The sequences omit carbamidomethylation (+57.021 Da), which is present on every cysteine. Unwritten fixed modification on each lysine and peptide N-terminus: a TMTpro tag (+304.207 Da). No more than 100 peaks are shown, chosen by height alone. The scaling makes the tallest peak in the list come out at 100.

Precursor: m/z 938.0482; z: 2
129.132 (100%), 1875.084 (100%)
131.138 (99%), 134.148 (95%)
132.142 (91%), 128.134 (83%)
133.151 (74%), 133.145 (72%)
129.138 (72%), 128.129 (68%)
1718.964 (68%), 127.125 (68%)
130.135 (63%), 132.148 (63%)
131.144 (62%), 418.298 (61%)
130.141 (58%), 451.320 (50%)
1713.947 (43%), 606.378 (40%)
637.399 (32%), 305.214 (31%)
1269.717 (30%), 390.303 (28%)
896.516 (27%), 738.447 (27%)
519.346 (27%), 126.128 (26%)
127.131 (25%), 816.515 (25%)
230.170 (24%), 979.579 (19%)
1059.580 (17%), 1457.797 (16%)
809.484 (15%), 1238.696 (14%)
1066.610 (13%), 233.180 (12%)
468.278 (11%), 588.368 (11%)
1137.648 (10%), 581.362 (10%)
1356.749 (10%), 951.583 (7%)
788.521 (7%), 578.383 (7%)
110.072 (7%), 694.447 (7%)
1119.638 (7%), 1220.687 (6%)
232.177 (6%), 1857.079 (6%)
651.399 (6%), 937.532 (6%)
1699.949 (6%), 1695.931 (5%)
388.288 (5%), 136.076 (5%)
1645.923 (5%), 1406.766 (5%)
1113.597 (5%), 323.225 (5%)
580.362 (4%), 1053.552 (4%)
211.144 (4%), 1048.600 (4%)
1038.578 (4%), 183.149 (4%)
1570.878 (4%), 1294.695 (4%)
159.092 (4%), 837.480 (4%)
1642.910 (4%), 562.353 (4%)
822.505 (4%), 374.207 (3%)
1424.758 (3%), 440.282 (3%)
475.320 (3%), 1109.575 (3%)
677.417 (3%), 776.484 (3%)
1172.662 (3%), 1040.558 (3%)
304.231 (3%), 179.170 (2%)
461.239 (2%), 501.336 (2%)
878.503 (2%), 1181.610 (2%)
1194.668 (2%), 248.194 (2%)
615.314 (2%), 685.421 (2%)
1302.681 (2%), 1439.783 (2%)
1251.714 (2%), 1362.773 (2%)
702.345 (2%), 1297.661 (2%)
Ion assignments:
451.32,y1 +K
637.40,y2 +W
738.45,y3 +T
809.48,y4 +A
896.52,y5 +S
1059.58,y6 +Y
1172.66,y7 +L
1269.72,y8 +P
1356.75,y9 +S
1457.80,y10 +T
418.30,b1 +I
519.35,b2 +T
606.38,b3 +S
816.52,b5 +PL
979.58,b6 +Y
1066.61,b7 +S
1137.65,b8 +A
1238.70,b9 +T
878.50,y5-H2O
1251.71,y8-H2O
1439.78,y10-H2O
501.34,b2-H2O
588.37,b3-H2O
685.42,b4-H2O
1048.60,b7-H2O
1119.64,b8-H2O
1220.69,b9-H2O
1406.77,b10-H2O
390.30,a1
578.38,a3
788.52,a5
951.58,a6
1875.08,precursor
183.15,internal PL-CO
211.14,internal PL
374.21,internal PLY
461.24,internal SPLY
136.08,imm(Y)
159.09,imm(W)
305.21,whole tag
126.13,tag reporter
127.13,tag reporter
127.13,tag reporter
128.13,tag reporter
128.13,tag reporter
129.13,tag reporter
129.14,tag reporter
130.14,tag reporter
130.14,tag reporter
131.14,tag reporter
131.14,tag reporter
132.14,tag reporter
132.15,tag reporter
133.15,tag reporter
133.15,tag reporter
134.15,tag reporter
Ranking:
1. ITSPLYSATWK (prob. 99%)
Theoretical neutral mass: 1874.0799 Da
Error: +1.0 ppm
Explained intensity: 85%
Backbone bonds with an ion: 10 of 10
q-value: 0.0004
Source protein: Apolipoprotein B-100 (APOB, A0A9F3QUS3)
Position in protein: 3857-3867
Species: Python bivittatus
Neutral mass: 1874.082 Da
Order taken from the database: none

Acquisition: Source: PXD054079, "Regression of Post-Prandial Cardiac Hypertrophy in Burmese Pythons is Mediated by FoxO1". Sample species: Python bivittatus. Conditions of this sample: material: heart ventricle tissue; mixed: pooled feeding timepoints (TMT multiplex). Digest: trypsin. Analysis was carried out on Q Exactive HF-X. Note that fragments of known charge are reported as if singly charged.